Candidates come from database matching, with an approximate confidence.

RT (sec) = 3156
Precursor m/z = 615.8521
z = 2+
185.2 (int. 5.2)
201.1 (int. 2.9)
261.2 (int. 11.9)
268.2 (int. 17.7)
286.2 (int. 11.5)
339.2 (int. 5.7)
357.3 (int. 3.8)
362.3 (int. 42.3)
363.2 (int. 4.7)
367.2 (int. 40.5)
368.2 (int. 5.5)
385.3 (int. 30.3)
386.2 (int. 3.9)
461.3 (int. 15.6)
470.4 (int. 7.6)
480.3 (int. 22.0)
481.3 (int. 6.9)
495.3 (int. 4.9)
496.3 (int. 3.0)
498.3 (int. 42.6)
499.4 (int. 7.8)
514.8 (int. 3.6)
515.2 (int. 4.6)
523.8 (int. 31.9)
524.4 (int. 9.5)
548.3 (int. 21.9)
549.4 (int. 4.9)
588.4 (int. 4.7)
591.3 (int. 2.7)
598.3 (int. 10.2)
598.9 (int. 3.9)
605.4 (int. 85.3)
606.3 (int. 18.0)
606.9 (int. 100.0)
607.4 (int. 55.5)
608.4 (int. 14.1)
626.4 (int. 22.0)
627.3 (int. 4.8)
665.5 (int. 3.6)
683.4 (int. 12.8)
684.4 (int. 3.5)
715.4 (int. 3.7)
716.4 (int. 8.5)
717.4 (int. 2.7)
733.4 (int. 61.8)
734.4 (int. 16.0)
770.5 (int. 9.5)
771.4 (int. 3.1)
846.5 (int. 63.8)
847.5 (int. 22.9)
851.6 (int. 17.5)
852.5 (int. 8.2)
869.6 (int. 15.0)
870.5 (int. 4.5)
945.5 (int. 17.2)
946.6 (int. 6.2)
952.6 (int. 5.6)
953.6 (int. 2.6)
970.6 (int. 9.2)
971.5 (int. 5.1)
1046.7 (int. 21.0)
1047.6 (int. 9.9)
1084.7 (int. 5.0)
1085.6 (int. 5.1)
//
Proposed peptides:
- ALTVIQGSVTNK, very high
Modifications: none
Calculated mass: 1229.6980 Da
Precursor error: -6.7 ppm
Explained intensity: 86%
Bond coverage: 10 of 11
Protein: NAD(P)-binding domain-containing protein (AB1Y20_022164, A0AB34JHZ1)
Measured neutral mass: 1229.690 Da
Order not fixed by the main ion series: A1-L2
Ion assignments:
606.9 precursor-H2O²⁺
605.4 y6
846.5 y8
733.4 y7
498.3 b5
362.3 y3
367.2 b4-H2O or y7²⁺
523.8 y10²⁺
385.3 b4
847.5 y8 M+1
480.3 b5-H2O
626.4 b6
548.3 y5
1046.7 y10
606.3 y6 M+1
268.2 b3-H2O
851.6 b9-H2O
945.5 y9
734.4 y7 M+1
461.3 y4
869.6 b9
683.4 b7
261.2 y2
286.2 b3
1047.6 y10 M+1
770.5 b8
970.6 b10
716.4 y7-NH3
499.4 b5 M+1
470.4 a5
946.6 y9 M+1
952.6 b10-H2O
185.2 b2
971.5 b10 M+1
1084.7 b11
549.4 y5 M+1
627.3 b6 M+1
363.2 y3 M+1
588.4 y6-NH3
870.5 b9 M+1
386.2 b4 M+1
357.3 a4
715.4 y7-H2O
665.5 b7-H2O
684.4 b7 M+1
771.4 b8 M+1
717.4 y7-NH3 M+1

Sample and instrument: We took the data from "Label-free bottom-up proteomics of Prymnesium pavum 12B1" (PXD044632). Material from Prymnesium parvum was analysed. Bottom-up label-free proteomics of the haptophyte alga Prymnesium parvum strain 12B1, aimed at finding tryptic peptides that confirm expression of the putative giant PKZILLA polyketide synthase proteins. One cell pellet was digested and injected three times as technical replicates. Conditions of this sample: strain: 12B1; material: lyophilized cell pellet; extract: tryptic peptides (urea/SDS lysate). Protease used: trypsin. Note that the data were acquired on Orbitrap Fusion with CID fragmentation. Low-resolution MS/MS; allow 0.5 m/z on fragment masses.